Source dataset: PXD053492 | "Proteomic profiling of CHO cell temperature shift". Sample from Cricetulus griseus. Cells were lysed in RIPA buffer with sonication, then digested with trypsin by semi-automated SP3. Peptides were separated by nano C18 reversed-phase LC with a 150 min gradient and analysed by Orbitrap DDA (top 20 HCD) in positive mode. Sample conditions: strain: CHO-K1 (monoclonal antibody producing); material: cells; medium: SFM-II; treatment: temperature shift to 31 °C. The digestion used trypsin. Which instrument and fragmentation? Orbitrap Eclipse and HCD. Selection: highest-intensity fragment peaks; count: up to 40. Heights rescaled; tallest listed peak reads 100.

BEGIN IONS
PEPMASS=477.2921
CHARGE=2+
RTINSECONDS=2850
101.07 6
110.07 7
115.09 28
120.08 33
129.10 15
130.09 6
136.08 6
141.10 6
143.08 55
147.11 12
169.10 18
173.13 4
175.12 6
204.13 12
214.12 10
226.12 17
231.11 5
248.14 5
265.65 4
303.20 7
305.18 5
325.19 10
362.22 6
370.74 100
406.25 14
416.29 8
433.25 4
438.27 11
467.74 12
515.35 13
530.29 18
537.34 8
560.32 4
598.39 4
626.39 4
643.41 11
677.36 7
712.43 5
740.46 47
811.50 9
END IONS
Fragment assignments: 101.07 (imm. Q); 115.09 (a2); 129.10 (y1-H2O); 130.09 (y1-NH3); 141.10 (int(AP-CO)); 143.08 (b2); 147.11 (y1); 169.10 (int(AP)); 204.13 (y2); 214.12 (b3); 226.12 (int(PQ)); 303.20 (y3); 325.19 (int(PQV)); 362.22 (y7-NH3^2); 370.74 (y7^2); 406.25 (y8^2); 416.29 (y4); 433.25 (y9-NH3^2); 438.27 (int(PQVL)); 515.35 (y5); 537.34 (int(PQVLV)); 626.39 (y6-NH3); 643.41 (y6); 740.46 (y7); 811.50 (y8)
Putative peptide: AAAPQVLVGK
Probability correct: 0.99
Next best: nothing close
Mods: none; Calculated monoisotopic mass: 952.5706 Da; Precursor error: -1.0 ppm; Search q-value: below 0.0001; Protein match: NADH dehydrogenase [ubiquinone] flavoprotein 3, mitochondrial (Ndufv3, G3HLE5); Protein positions: 338-347; Observed mass: 952.570 Da; Stretches of unproven order: none